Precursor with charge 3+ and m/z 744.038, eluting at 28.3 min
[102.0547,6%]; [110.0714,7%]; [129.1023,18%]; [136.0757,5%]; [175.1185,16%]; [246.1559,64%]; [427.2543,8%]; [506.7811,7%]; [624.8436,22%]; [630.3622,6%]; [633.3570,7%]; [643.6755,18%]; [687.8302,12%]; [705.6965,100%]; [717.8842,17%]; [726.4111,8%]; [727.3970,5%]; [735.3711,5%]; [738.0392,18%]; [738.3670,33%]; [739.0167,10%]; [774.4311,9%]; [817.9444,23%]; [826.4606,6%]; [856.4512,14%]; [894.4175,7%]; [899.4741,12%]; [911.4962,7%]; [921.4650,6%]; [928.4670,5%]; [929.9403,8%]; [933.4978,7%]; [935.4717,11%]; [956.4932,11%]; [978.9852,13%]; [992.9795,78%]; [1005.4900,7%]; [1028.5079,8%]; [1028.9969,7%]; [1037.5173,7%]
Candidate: DGENYSLWPRRPEALAEAR
Chance of being right: 0.99
Monoisotopic mass: 2229.0927 Da | Explained intensity: 79% | Backbone bonds with an ion: 11 of 18 | Organism: Akkermansia muciniphila | Stretches of unproven order: G2-E3, N4-Y5, S6-L7, P9-R10, P12-E13, A14-A16
Ion assignments:
- 175.1185: y1
- 246.1559: y2
- 630.3622: y6
- 856.4512: y8
- 506.7811: y9^2
- 633.3570: y11^2
- 726.4111: y12^2
- 826.4606: y14^2
- 643.6755: y16^3
- 705.6965: y18^3
- 687.8302: b11^2
- 928.4670: b16^2
- 992.9795: b17^2
- 1028.5079: b18^2
- 624.8436: y11-NH3^2
- 717.8842: y12-NH3^2
- 774.4311: y13-NH3^2
- 817.9444: y14-NH3^2
- 899.4741: y15-NH3^2
- 956.4932: y16-NH3^2
- 738.0392: parent-H2O^3
- 738.3670: parent-NH3^3
- 102.0547: E immonium
- 136.0757: Y immonium

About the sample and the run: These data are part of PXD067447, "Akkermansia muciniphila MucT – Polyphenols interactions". This one is from Akkermansia muciniphila ATCC BAA-835. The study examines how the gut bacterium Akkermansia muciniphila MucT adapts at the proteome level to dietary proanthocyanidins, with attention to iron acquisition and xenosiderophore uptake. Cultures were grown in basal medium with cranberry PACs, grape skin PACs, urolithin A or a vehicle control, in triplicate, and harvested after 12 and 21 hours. Sample conditions: strain: MucT (ATCC BAA-835); material: cells; medium: basal medium; treatment: vehicle control; time: 12 h. Protein cleavage by trypsin. Instrument: Orbitrap Exploris 480, HCD.